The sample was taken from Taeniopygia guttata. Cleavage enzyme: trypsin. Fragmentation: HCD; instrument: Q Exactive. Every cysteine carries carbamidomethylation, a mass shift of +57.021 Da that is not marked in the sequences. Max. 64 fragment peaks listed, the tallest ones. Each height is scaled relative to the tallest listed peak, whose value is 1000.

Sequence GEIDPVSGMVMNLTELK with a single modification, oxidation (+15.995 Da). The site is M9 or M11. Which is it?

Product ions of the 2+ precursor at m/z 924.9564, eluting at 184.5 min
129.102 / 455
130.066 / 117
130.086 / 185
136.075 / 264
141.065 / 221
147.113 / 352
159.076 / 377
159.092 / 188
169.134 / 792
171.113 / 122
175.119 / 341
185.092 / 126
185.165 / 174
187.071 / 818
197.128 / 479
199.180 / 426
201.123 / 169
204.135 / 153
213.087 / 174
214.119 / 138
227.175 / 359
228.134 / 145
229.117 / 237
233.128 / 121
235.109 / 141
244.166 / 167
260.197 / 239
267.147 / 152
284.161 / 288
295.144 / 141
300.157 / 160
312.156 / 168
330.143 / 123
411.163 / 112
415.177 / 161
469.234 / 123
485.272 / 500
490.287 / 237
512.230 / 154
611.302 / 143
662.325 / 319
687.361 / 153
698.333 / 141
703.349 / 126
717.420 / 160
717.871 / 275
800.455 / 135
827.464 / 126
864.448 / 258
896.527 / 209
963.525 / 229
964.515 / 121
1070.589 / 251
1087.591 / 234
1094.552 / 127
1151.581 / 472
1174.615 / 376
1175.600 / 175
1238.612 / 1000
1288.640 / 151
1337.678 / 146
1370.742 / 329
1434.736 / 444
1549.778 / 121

The site turns out to be M11: GEIDPVSGMVM(ox)NLTELK. y(7) at 864.448 and y(8) at 963.525 will fit M11 but will not fit M9.

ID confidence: 0.99
Peak annotations:
mz,ion
129.10,y(1)-H2O
130.09,y(1)-NH3
147.11,y(1)
159.08,a(2)
187.07,b(2)
260.20,y(2)
284.16,internal PVS
300.16,b(3)
312.16,internal DPV
415.18,b(4)
490.29,y(4)
512.23,b(5)
611.30,b(6)
698.33,b(7)
717.42,y(6)
717.87,y(13)^2
800.46,y(7)-CH4SO
864.45,y(7)
963.53,y(8)
1094.55,y(9)
1151.58,y(10)
1174.62,y(11)-CH4SO
1238.61,y(11)
1337.68,y(12)
1370.74,y(13)-CH4SO
1434.74,y(13)
1549.78,y(14)